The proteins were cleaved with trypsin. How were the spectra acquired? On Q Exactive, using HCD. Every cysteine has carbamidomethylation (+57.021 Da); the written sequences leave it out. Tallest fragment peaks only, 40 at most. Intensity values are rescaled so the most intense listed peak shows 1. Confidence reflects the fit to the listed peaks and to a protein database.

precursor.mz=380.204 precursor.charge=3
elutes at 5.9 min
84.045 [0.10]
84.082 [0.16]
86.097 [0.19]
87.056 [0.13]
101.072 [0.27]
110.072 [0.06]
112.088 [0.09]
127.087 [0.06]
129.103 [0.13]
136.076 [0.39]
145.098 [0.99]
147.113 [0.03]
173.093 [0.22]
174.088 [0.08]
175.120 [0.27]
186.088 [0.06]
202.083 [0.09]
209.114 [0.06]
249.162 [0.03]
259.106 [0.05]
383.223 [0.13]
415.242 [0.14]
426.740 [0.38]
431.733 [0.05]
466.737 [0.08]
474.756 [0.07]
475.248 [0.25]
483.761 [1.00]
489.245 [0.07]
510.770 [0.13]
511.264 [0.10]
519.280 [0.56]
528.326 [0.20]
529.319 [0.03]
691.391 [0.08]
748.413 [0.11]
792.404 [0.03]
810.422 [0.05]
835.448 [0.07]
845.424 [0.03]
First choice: TANSGYLTRR
Reliability: 99%
Other contenders: none found
Mods: none
Calculated monoisotopic mass: 1137.5891 Da
Intensity explained: 81%
Bond coverage: 5 of 9
Fragment matches:
86.097	imm. L/I
87.056	imm. N
112.088	imm. R-17
136.076	imm. Y
145.098	a2
173.093	b2
174.088	internal-NS-28
175.120	y1
186.088	internal-AN
202.083	internal-NS
259.106	internal-NSG
383.223	y6^2
415.242	y3-17
426.740	y7^2
474.756	y8-18^2
475.248	y8-17^2
483.761	y8^2
510.770	y9-17^2
519.280	y9^2
528.326	y4-17
691.391	y5-17
748.413	y6-17
835.448	y7-17